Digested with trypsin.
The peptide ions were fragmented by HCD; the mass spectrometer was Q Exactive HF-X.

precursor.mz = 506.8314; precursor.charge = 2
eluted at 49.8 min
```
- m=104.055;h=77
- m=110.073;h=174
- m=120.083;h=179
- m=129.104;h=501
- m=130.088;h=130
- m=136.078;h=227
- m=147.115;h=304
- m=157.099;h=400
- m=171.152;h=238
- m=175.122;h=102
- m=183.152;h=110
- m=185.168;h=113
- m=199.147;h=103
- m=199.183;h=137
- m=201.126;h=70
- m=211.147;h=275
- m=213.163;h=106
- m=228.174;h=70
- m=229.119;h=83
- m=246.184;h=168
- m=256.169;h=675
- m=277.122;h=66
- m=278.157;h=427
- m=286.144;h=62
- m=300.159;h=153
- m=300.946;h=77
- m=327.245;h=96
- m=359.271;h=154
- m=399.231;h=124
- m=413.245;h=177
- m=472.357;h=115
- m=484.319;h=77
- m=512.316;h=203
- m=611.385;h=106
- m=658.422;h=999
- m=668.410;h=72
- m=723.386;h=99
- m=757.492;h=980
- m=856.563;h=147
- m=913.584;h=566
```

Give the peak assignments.
658.422  y6
757.492  y7
256.169  b3
913.584  y9
129.104  a2
157.099  b2
147.115  y1
171.152  int. VV-CO
413.245  int. GEIL
246.184  y2
359.271  y3
300.159  int. GEI
856.563  y8
130.088  y1-NH3
399.231  int. VGEI
472.357  y4
185.168  int. LV-CO
213.163  int. LV
199.147  int. VV
228.174  a3
286.144  int. VGE

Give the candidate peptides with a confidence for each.
VGVVGEILVK
Confidence: very strong

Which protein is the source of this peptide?
2-hydroxyglutaryl-CoA dehydratase (CKN69_00265, A0A7Z8G714, Carnobacterium divergens), residues 1225 to 1234; number of other genes with the same peptide: 2.

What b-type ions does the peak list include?
b2 and b3.